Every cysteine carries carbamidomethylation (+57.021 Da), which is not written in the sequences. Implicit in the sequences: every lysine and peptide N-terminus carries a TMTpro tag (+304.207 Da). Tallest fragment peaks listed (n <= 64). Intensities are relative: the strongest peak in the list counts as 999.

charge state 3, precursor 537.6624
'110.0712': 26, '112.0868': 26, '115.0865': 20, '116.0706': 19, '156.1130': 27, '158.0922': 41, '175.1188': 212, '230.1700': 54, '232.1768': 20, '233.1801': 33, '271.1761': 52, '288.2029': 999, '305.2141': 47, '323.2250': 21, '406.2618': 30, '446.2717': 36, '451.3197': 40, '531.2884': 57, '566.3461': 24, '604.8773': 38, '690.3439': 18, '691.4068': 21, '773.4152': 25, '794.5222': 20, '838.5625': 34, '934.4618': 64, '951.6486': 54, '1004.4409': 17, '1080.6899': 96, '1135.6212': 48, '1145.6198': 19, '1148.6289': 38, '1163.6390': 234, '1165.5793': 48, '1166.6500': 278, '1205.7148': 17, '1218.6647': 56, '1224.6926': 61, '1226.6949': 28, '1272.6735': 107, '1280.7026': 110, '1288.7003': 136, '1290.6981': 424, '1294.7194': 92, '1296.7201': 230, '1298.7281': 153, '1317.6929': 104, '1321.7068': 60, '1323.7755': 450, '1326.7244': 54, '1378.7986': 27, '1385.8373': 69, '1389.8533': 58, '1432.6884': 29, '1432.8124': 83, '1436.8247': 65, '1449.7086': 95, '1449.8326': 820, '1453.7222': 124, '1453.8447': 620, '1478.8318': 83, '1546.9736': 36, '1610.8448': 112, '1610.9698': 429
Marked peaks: {"175.1188": "y1", "288.2029": "y2", "531.2884": "y4", "773.4152": "y6", "1205.7148": "y7", "406.2618": "b1", "838.5625": "b2", "951.6486": "b3", "1080.6899": "b4", "604.8773": "b5++", "1323.7755": "b6", "158.0922": "y1-NH3", "271.1761": "y2-NH3", "1610.9698": "parent", "112.0868": "immonium R-NH3", "305.2141": "intact tag"}
Rank 1: TKLEQDLR (confident, 99%)
Modified residues: only the fixed ones
Formula: C58[13C]14H125N15[15N]4O21
Calculated monoisotopic mass: 1609.9649 Da
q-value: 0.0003
Protein match: Phosphatidylinositol 3-kinase regulatory subunit beta (Pik3r2, Q63788)
Position in protein: 534-541
Precursor neutral mass: 1609.965 Da
Order taken from the database: none

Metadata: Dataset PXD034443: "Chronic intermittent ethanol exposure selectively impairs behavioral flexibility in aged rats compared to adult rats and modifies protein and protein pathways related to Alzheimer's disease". This sample is of Rattus norvegicus origin. Conditions of this sample: material: hippocampus; time: aged (70 weeks old at start); tmt mix: ethanol gavage and water gavage rats; fraction: 17. The protein sample was treated with trypsin for digestion. Mass spectrometer used: Q Exactive HF.